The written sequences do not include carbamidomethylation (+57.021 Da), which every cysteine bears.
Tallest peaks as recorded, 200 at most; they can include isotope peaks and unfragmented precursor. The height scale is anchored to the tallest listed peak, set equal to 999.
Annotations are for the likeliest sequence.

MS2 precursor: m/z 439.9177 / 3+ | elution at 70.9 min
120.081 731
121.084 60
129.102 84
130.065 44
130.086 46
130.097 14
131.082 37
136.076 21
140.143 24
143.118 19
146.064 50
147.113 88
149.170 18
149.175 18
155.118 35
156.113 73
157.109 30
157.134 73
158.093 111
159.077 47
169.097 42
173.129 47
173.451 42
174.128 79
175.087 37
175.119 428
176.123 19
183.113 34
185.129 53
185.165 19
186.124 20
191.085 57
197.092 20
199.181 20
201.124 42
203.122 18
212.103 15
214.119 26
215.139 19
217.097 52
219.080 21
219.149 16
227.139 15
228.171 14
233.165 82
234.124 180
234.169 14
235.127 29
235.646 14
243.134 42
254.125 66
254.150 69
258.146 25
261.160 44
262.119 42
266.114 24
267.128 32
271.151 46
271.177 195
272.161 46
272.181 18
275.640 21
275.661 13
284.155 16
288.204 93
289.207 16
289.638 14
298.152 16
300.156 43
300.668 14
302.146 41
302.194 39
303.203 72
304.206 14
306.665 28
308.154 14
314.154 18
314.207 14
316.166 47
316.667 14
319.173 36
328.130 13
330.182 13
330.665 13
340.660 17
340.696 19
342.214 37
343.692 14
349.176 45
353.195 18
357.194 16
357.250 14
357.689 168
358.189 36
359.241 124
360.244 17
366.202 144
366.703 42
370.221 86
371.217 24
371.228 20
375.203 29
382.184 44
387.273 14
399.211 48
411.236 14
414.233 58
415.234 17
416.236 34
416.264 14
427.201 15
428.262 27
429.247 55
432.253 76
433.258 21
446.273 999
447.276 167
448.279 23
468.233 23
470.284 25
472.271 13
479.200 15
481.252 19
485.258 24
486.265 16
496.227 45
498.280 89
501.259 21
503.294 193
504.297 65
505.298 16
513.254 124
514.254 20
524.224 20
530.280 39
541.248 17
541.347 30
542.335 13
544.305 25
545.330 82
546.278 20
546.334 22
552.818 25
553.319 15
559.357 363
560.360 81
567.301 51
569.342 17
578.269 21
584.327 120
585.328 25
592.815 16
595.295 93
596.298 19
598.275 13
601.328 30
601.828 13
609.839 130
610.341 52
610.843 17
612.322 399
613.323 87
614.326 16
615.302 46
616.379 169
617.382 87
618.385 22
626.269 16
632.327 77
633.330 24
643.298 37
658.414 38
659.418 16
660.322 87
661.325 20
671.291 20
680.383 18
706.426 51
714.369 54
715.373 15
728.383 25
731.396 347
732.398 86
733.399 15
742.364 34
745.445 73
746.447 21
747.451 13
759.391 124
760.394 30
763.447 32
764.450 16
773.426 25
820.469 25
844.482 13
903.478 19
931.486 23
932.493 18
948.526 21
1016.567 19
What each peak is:
175.12	y1 +R
288.20	y2 +I
359.24	y3 +A
446.27	y4 +S
559.36	y5 +L
706.43	y6 +F
820.47	y7 +N
948.53	y8 +Q
552.82	y9++ +R
609.84	y10++ +N
214.12	b2 +VN
370.22	b3 +R
498.28	b4 +Q
612.32	b5 +N
306.67	b5++
759.39	b6 +F
157.11	y1-H2O
158.09	y1-NH3
271.18	y2-NH3
342.21	y3-NH3
428.26	y4-H2O
429.25	y4-NH3
541.35	y5-H2O
542.34	y5-NH3
544.31	y9-NH3++
601.33	y10-NH3++
197.09	b2-NH3
353.20	b3-NH3
481.25	b4-NH3
595.30	b5-NH3
298.15	b5-NH3++
742.36	b6-NH3
186.12	a2
470.28	a4
584.33	a5
731.40	a6
131.08	internal SA-CO
157.13	internal AI-CO
159.08	internal SA
173.13	internal LS-CO
183.11	internal LS-H2O
185.13	internal AI
201.12	internal LS
233.17	internal FL-CO
234.12	internal NF-CO
254.15	internal LSA-H2O
261.16	internal FL
262.12	internal NF
271.15	internal NR
272.16	internal LSA
375.20	internal NFL
399.21	internal NRQ
513.25	internal NRQN
546.28	internal RQNF
120.08	immonium F
121.08	immonium F isotope
176.12	y1 isotope
234.17	internal FL-CO isotope
235.13	internal NF-CO isotope
272.18	y2-NH3 isotope
289.21	y2 isotope
360.24	y3 isotope
371.23	b3 isotope
447.28	y4 isotope
448.28	y4 2nd isotope
514.25	internal NRQN isotope
553.32	y9++ isotope
560.36	y5 isotope
585.33	a5 isotope
596.30	b5-NH3 isotope
601.83	y10-NH3++ isotope
610.34	y10++ isotope
610.84	y10++ 2nd isotope
613.32	b5 isotope
614.33	b5 2nd isotope
732.40	a6 isotope
733.40	a6 2nd isotope
760.39	b6 isotope
Suggested sequence: VNRQNFLSAIR (confidence 0.99)
Modifications: none
Formula: C57H96N20O16
Calculated monoisotopic mass: 1316.7313 Da
Error: -0.0 ppm
Intensity explained: 62%
Bond coverage: 10 of 10
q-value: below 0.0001
Species: Fusobacterium nucleatum
Measured neutral mass: 1316.731 Da
Order taken from the database: none

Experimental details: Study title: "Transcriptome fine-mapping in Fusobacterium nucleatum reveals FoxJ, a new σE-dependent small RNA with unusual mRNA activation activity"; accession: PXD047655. Taxonomy: Fusobacterium nucleatum subsp. nucleatum ATCC 23726. Experimental condition: strain: ATCC 23726; material: cells; genome: NZ_CP028109.1. Digestion protease: trypsin. Fragmentation was carried out by HCD, with Orbitrap Fusion as the instrument.